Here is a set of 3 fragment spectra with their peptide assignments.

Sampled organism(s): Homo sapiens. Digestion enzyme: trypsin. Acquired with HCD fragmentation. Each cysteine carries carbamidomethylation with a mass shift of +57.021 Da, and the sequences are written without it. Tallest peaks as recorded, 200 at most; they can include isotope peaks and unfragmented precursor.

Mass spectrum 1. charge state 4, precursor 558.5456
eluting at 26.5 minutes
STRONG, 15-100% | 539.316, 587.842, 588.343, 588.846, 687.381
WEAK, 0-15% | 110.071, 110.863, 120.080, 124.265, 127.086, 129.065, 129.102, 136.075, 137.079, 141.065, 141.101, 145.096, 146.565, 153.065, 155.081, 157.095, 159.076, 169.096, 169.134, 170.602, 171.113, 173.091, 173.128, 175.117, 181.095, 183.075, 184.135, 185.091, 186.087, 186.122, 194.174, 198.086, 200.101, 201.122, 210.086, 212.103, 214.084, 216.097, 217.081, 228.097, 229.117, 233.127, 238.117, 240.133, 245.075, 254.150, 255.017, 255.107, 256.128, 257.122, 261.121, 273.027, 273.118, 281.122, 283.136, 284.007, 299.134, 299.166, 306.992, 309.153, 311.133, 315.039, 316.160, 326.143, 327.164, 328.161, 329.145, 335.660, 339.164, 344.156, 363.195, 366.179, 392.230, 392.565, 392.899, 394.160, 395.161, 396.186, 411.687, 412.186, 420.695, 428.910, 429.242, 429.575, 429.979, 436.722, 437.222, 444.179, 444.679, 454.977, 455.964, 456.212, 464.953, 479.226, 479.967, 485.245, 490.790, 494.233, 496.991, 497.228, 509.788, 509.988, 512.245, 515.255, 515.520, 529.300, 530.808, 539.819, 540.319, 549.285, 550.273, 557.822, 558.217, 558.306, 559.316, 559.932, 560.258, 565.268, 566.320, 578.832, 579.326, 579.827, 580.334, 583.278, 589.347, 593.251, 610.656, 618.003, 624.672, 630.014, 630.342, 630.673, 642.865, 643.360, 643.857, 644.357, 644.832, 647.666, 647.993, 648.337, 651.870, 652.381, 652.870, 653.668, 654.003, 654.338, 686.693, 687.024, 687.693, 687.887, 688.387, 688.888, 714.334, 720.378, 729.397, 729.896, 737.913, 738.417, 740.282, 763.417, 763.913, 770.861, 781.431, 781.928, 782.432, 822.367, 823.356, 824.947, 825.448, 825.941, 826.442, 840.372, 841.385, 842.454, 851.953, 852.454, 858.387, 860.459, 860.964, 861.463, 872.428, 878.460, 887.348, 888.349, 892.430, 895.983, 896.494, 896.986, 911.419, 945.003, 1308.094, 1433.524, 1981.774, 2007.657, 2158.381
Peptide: AGGASPAASSTAQPPTQHRLVAR
Confidence in the match: very high
Modifications: none
Calculated monoisotopic mass: 2230.1567 Da
Cleavages seen: 15 of 22
Residues the ladder does not order: A1-G2, T16-A22
Peak annotations: 110.071 -> imm H, 129.065 -> b2, 141.065 -> int(AS-H2O), 141.101 -> int(PA-CO), 145.096 -> int(TA-CO), 155.081 -> int(TA-H2O), 157.095 -> int(SP-CO), 159.076 -> int(AS), 169.096 -> int(PA), 171.113 -> int(VA), 173.091 -> int(TA), 175.117 -> y1, 185.091 -> int(SP), 186.087 -> b3, 198.086 -> int(GAS-H2O), 200.101 -> int(AQ), 216.097 -> int(GAS), 238.117 -> int(ASP-H2O), 240.133 -> int(PAA), 256.128 -> int(ASP), 257.122 -> b4, 273.118 -> int(GGAS), 309.153 -> int(PTQ-H2O), 316.160 -> a5, 326.143 -> b5-H2O, 327.164 -> int(PTQ), 344.156 -> b5, 392.230 -> y10+++, 392.565 -> y10+++ isotope, 392.899 -> y10+++ 2nd isotope, 490.790 -> y8++, 494.233 -> b7-H2O, 512.245 -> b7, 530.808 -> y9-NH3++, 539.316 -> y9++, 539.819 -> y9++ isotope, 540.319 -> y9++ 2nd isotope, 565.268 -> b8-H2O, 578.832 -> y10-H2O++, 579.326 -> y10-NH3++, 579.827 -> y10-NH3++ isotope, 583.278 -> b8, 587.842 -> y10++, 588.343 -> y10++ isotope, 588.846 -> y10++ 2nd isotope, 589.347 -> y10++ 3rd isotope, 630.014 -> y18+++, 630.342 -> y18+++ isotope, 630.673 -> y18+++ 2nd isotope, 642.865 -> y11-H2O++, 643.360 -> y11-NH3++, 643.857 -> y11-NH3++ isotope, 644.357 -> y11-NH3++ 2nd isotope, 651.870 -> y11++, 687.381 -> y12++, 687.887 -> y12++ isotope, 688.387 -> y12++ 2nd isotope, 688.888 -> y12++ 3rd isotope, 729.397 -> y13-NH3++, 729.896 -> y13-NH3++ isotope, 737.913 -> y13++, 738.417 -> y13++ isotope, 781.431 -> y14++, 781.928 -> y14++ isotope, 782.432 -> y14++ 2nd isotope, 824.947 -> y15++, 825.448 -> y15++ isotope, 840.372 -> b11-H2O, 851.953 -> y16-NH3++, 852.454 -> y16-NH3++ isotope, 858.387 -> b11, 860.459 -> y16++, 860.964 -> y16++ isotope, 861.463 -> y16++ 2nd isotope, 895.983 -> y17++, 911.419 -> b12-H2O

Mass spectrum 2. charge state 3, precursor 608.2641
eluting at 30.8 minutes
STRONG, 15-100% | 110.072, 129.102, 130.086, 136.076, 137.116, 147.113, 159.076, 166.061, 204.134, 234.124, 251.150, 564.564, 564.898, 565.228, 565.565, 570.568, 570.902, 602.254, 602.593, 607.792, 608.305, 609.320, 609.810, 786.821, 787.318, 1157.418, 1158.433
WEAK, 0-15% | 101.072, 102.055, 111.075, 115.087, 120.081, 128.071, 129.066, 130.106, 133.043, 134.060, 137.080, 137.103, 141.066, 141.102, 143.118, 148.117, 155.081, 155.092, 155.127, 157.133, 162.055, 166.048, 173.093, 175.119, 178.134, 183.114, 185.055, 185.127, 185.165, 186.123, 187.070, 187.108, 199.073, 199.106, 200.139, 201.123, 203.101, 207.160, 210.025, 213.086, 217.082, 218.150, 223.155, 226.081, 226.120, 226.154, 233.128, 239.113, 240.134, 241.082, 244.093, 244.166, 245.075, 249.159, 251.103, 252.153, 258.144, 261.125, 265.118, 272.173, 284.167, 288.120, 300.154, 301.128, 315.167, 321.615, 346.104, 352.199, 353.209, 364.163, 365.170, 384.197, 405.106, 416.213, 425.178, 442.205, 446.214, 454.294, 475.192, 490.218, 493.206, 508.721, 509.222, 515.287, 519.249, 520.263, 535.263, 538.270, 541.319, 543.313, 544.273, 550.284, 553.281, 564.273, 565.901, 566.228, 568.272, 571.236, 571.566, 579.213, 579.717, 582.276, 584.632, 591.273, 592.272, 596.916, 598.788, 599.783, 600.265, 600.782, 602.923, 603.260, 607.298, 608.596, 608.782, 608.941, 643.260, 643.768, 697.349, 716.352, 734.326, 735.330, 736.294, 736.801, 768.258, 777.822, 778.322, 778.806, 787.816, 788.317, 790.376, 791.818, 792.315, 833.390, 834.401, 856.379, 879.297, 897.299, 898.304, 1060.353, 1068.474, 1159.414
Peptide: IHTGEKPYECDECGK
Confidence in the match: high
Modifications: only the fixed ones
Calculated monoisotopic mass: 1821.7662 Da
Cleavages seen: 12 of 14
Residues the ladder does not order: G4-E5, C10-D11
Peak annotations: 102.055 -> imm E, 110.072 -> imm H, 111.075 -> imm H isotope, 129.102 -> y1-H2O, 130.086 -> y1-NH3, 130.106 -> y1-H2O isotope, 133.043 -> imm C(cam), 136.076 -> imm Y, 137.080 -> imm Y isotope, 141.066 -> int(TG-H2O), 147.113 -> y1, 148.117 -> y1 isotope, 159.076 -> int(TG), 186.123 -> y2-H2O, 187.070 -> int(GE), 187.108 -> y2-NH3, 204.134 -> y2, 217.082 -> int(DE-CO), 223.155 -> a2, 226.154 -> int(KP), 233.128 -> int(PY-CO), 239.113 -> int(HT), 240.134 -> int(EK-H2O), 245.075 -> int(DE), 251.150 -> b2, 252.153 -> b2 isotope, 258.144 -> int(EK), 261.125 -> int(PY), 288.120 -> int(TGE), 315.167 -> int(GEK), 352.199 -> b3, 364.163 -> y3, 405.106 -> int(ECD), 416.213 -> int(TGEK), 425.178 -> int(HTGE), 475.192 -> y4-H2O, 493.206 -> y4, 519.249 -> b9-H2O++, 538.270 -> b5, 570.568 -> y14+++, 570.902 -> y14+++ isotope, 571.236 -> y14+++ 2nd isotope, 571.566 -> y14+++ 3rd isotope, 579.213 -> y9++, 602.254 -> parent-H2O+++, 602.593 -> parent-NH3+++, 602.923 -> parent-NH3+++ isotope, 603.260 -> parent-NH3+++ 2nd isotope, 643.260 -> y10++, 736.294 -> y12++, 736.801 -> y12++ isotope, 768.258 -> y6, 777.822 -> y13-H2O++, 778.322 -> y13-H2O++ isotope, 786.821 -> y13++, 787.318 -> y13++ isotope, 787.816 -> y13++ 2nd isotope, 788.317 -> y13++ 3rd isotope, 879.297 -> y7-H2O, 897.299 -> y7, 898.304 -> y7 isotope, 1060.353 -> y8, 1157.418 -> y9

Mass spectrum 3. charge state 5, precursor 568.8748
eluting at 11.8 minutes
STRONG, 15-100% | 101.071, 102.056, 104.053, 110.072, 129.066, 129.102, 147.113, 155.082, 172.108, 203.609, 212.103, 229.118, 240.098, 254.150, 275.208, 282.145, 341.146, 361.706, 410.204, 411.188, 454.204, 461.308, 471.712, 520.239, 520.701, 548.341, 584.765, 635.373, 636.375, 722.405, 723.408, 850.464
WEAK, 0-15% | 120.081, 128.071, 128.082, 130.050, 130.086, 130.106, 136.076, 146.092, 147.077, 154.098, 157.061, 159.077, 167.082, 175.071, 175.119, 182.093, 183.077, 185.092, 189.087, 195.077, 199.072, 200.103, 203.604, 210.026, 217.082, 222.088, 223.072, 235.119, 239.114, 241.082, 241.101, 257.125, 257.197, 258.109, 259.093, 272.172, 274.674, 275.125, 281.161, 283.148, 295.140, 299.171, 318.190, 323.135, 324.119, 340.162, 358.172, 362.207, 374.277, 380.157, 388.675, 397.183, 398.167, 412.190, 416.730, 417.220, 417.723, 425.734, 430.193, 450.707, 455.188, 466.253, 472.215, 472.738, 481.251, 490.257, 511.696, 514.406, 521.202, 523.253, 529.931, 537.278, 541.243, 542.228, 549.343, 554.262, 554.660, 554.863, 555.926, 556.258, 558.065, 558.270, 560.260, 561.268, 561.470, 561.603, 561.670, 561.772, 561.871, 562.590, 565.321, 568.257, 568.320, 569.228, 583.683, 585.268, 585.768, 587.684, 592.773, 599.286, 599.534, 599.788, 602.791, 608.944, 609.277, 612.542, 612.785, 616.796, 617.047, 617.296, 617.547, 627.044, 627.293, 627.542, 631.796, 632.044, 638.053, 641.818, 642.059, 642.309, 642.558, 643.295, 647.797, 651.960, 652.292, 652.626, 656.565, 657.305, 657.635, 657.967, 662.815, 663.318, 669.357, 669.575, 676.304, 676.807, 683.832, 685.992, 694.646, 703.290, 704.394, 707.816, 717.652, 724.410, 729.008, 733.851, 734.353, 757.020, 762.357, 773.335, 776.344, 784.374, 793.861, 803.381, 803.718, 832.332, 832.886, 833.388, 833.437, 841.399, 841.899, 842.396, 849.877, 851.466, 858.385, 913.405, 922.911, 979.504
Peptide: EQSKQAVEMKNDKSEEEQSSSSVKK
Confidence in the match: high
Modifications: none
Calculated monoisotopic mass: 2839.3505 Da
Cleavages seen: 13 of 24
Residues the ladder does not order: E1-Q2, S3-K10, D12-K13, S14-E16
Peak annotations: 101.071 -> imm Q, 102.056 -> a1, 104.053 -> imm M, 129.102 -> y1-H2O, 130.086 -> y1-NH3, 130.106 -> y1-H2O isotope, 147.113 -> y1, 240.098 -> b2-H2O, 241.082 -> b2-NH3, 241.101 -> b2-H2O isotope, 257.197 -> y2-H2O, 258.109 -> b2, 274.674 -> y5++, 275.208 -> y2, 299.171 -> int(QAV), 318.190 -> y6++, 358.172 -> int(KND), 361.706 -> y7++, 362.207 -> y7++ isotope, 374.277 -> y3, 416.730 -> y8-H2O++, 417.220 -> y8-NH3++, 417.723 -> y8-NH3++ isotope, 425.734 -> y8++, 461.308 -> y4, 481.251 -> y9-H2O++, 490.257 -> y9++, 523.253 -> y14+++, 548.341 -> y5, 549.343 -> y5 isotope, 561.268 -> y15+++, 561.603 -> y15+++ isotope, 635.373 -> y6, 636.375 -> y6 isotope, 662.815 -> y12++, 663.318 -> y12++ isotope, 704.394 -> y7-H2O, 722.405 -> y7, 723.408 -> y7 isotope, 724.410 -> y7 2nd isotope, 784.374 -> y14++, 832.886 -> y15-NH3++, 833.388 -> y15-NH3++ isotope, 833.437 -> y8-NH3, 841.399 -> y15++, 841.899 -> y15++ isotope, 842.396 -> y15++ 2nd isotope, 850.464 -> y8, 851.466 -> y8 isotope, 979.504 -> y9